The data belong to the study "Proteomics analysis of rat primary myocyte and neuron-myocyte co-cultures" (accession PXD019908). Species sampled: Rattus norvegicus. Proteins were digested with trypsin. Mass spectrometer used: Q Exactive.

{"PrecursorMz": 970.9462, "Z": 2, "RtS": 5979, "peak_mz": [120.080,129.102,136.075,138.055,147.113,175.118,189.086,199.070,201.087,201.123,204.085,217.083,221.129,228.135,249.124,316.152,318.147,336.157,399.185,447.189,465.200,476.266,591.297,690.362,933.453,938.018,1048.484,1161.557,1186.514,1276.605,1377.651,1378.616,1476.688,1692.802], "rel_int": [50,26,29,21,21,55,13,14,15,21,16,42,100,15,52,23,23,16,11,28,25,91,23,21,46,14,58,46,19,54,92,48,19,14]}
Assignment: TFSEVTDLDNEVN[Deamidated]GMLR (confident)
Modifications: deamidation on N13
Elemental formula: C81H129N21O32S
Calculated mass: 1939.8833 Da
Precursor error: -2.8 ppm
Explained intensity: 80%
Bonds covered: 12 of 16
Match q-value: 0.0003
Observed mass: 1939.878 Da
Order taken from the database: T1-F2, N10-E11, G14-L16
What each peak is: 120.080 imm(F), 175.118 y1, 189.086 int(SE-CO), 199.070 int(SE-H2O), 201.123 int(VT), 217.083 int(SE), 221.129 a2, 249.124 b2, 316.152 int(SEV), 318.147 b3-H2O, 336.157 b3, 447.189 b4-H2O, 465.200 b4, 476.266 y4, 591.297 y5, 690.362 y6, 933.453 y8, 1048.484 y9, 1161.557 y10, 1276.605 y11, 1377.651 y12, 1476.688 y13, 1692.802 y15